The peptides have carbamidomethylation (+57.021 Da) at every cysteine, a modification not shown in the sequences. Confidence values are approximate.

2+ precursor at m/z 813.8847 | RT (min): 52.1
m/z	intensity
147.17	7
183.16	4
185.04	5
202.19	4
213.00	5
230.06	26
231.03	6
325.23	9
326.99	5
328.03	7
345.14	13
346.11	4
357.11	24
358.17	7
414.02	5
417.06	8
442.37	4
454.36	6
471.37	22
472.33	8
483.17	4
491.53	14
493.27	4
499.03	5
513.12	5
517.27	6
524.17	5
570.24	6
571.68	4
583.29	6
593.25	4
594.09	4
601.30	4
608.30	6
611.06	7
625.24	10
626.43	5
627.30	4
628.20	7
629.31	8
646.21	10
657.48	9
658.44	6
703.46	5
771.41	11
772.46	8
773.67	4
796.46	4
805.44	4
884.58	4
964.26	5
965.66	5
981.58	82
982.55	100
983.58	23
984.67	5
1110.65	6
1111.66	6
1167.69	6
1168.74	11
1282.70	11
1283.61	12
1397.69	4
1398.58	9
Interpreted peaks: no assignments
Peptide: no peptide assigned
Measured neutral mass: 1625.755 Da

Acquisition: Sample species: Homo sapiens. Recorded for this sample: strain: HEK293T; material: cells; treatment: biotin; extract: streptavidin pull-down of biotinylated proteins. Digestion was done with trypsin. Fragmentation by HCD; spectra measured on Orbitrap Fusion. Fragment m/z values are accurate only to about 0.5.